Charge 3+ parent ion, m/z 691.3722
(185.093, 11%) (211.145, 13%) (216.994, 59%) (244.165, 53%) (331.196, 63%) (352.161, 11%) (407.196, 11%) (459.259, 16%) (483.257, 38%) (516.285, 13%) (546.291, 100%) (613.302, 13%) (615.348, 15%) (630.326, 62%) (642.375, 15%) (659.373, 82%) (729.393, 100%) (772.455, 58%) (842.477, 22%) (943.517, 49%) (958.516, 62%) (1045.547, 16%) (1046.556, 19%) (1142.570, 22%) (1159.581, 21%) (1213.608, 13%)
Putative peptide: NPSALFVIANSGELLSQSPK
Chance of being right: 0.99
Formula: C92H150N24O30 | Calculated monoisotopic mass: 2071.0950 Da | Precursor mass error: -0.1 ppm | Bonds covered: 13 of 19 | Source protein: Siderophore ABC transporter substrate-binding protein (IGS65_003235, A0AAX1K482) | Position in protein: 211-230 | Taxon: Streptococcus mutans | Order not shown by the fragments: N1-L5, G12-E13, P19-K20
What each peak is: 546.29: y5+, 729.39: b7+, 659.37: y6+, 331.20: y3+, 958.52: y9+, 630.33: b6+, 772.46: y7+, 244.17: y2+, 483.26: b5+, 842.48: b8+, 1142.57: y11-NH3+, 1159.58: y11+, 1046.56: y10+ isotope, 1045.55: y10+, 459.26: y4+, 615.35: internal PSALFV, 613.30: b6-NH3+, 516.29: internal PSALF, 1213.61: y12-NH3+, 185.09: internal PS, 352.16: b4-H2O+

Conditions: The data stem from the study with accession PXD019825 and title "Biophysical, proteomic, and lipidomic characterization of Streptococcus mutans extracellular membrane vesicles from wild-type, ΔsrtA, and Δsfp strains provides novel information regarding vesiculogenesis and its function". Source species: Streptococcus mutans serotype C. Conditions of this sample: material: cytoplasmic membrane; medium: Terleckyj defined medium; genotype: sfp deletion. Enzymatic digestion was performed using trypsin. For these measurements the instrument was Q Exactive HF.